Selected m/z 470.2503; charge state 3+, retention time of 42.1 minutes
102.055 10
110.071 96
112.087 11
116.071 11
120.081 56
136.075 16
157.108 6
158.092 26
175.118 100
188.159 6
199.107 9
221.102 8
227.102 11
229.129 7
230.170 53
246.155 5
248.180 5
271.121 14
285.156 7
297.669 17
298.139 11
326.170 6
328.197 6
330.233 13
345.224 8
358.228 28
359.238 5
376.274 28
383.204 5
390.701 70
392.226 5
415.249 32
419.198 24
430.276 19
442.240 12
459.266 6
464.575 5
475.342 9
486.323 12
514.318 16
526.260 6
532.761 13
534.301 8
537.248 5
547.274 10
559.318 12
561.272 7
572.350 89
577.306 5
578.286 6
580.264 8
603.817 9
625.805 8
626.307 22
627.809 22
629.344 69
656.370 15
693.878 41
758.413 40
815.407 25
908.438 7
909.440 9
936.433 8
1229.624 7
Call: [TMT6plex]-QGVDADINGLR with a sodium ion in place of a proton (+21.982 Da) (unlocalised), high
Source protein: Keratin, type I cytoskeletal 9 (KRT9, P35527); Residues: 251-261; Species: Homo sapiens; Neutral mass: 1407.729 Da
Assigned peaks:
mz,ion
112.087,immonium R-NH3
157.108,y1-H2O
158.092,y1-NH3
175.118,y1
230.170,tag ion
285.156,internal ING
328.197,y3-NH3
330.233,a1
345.224,y3
358.228,b1
390.701,y7²⁺
415.249,b2
442.240,y4-NH3
459.266,y4
464.575,p-NH3³⁺
486.323,a3
514.318,b3
526.260,y10²⁺
572.350,y5
629.344,b4

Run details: Derived from Mus musculus. Experimental condition: material: CD4+ T cell blasts; extract: streptavidin affinity purification; mixed: p110δ-AviTag vs control pull-down, unstimulated vs TCR-stimulated. Digested with trypsin. Note that the data were acquired on Q Exactive Plus with HCD fragmentation.